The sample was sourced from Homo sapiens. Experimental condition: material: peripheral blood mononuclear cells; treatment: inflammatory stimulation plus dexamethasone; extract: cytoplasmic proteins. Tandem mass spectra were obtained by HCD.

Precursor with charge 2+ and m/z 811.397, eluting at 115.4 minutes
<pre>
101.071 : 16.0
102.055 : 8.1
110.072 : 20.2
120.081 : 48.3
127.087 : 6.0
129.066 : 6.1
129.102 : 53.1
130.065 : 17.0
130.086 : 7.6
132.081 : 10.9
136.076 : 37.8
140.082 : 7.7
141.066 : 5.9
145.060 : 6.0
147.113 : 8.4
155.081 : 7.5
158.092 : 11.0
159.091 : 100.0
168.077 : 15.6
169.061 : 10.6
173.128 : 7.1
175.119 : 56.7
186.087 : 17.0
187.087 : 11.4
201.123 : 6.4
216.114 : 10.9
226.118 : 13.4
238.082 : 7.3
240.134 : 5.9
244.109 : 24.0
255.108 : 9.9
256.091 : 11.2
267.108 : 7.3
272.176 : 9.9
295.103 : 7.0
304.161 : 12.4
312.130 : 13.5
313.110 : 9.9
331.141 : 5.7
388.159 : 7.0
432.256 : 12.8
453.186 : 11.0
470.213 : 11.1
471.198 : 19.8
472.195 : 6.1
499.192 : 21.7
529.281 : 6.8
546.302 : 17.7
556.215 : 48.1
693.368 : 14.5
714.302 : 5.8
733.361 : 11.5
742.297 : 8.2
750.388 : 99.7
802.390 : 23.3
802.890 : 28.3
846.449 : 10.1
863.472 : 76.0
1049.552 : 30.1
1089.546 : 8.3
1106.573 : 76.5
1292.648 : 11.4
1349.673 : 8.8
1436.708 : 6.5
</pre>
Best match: QGSGWGWLGFNKER [high, 99%]
Molecular formula: C74H104N22O20 | Theoretical neutral mass: 1620.7797 Da | Explained intensity: 74% | Backbone bonds with an ion: 12 of 13 | From protein: Superoxide dismutase [Mn], mitochondrial (SOD2, P04179) | Position in protein: 143-156 | Order taken from the database: Q1-G2
Fragment annotation: a1 = 101.071 | imm. E = 102.055 | imm. F = 120.081 | int(GS) = 145.060 | a2 = 158.092 | imm. W = 159.091 | b2-H2O = 168.077 | b2-NH3 = 169.061 | y1 = 175.119 | b2 = 186.087 | int(GW-CO) = 216.114 | int(GW) = 244.109 | b3-H2O = 255.108 | b3-NH3 = 256.091 | y2 = 304.161 | b4-H2O = 312.130 | b4-NH3 = 313.110 | int(SGW) = 331.141 | int(GSGW) = 388.159 | y3 = 432.256 | b5-NH3 = 499.192 | y4 = 546.302 | b6-NH3 = 556.215 | y5 = 693.368 | y6-NH3 = 733.361 | b7-NH3 = 742.297 | y6 = 750.388 | parent-H2O²⁺ = 802.390 | parent-NH3²⁺ = 802.890 | y7-NH3 = 846.449 | y7 = 863.472 | y8 = 1049.552 | y9-NH3 = 1089.546 | y9 = 1106.573 | y10 = 1292.648 | y11 = 1349.673 | y12 = 1436.708